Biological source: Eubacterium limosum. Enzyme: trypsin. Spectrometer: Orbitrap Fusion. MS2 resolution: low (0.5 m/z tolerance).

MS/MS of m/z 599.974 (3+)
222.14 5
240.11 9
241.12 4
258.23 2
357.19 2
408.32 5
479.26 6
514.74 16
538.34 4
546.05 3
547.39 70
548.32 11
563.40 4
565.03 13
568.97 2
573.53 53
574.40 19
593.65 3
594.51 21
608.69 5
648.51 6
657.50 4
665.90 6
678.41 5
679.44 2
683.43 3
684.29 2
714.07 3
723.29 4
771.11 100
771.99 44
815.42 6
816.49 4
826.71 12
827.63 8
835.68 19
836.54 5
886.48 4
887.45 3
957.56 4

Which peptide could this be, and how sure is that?
KEPLNMQAAHDFIGAR (99%)

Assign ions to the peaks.
771.11 (y14²⁺), 835.68 (y15²⁺), 514.74 (y14³⁺), 826.71 (y15-H2O²⁺), 240.11 (b2-H2O), 479.26 (y9²⁺), 665.90 (y12²⁺), 815.42 (y7), 678.41 (y6), 408.32 (y7²⁺), 563.40 (y5), 886.48 (y8), 816.49 (y7 13C), 957.56 (y9), 887.45 (y8 13C), 679.44 (y6 13C), 258.23 (b2)

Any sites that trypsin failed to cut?
1, on the C-terminal side of K1.

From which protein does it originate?
Aldehyde ferredoxin oxidoreductase (B2M23_16025, A0AAC9W3R8), residues 20 to 35 (shared; other genes: 1).

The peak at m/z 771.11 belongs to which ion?
m/z 771.11 corresponds to y14²⁺, i.e. the last 14 residues (PLNMQAAHDFIGAR), charge 2+.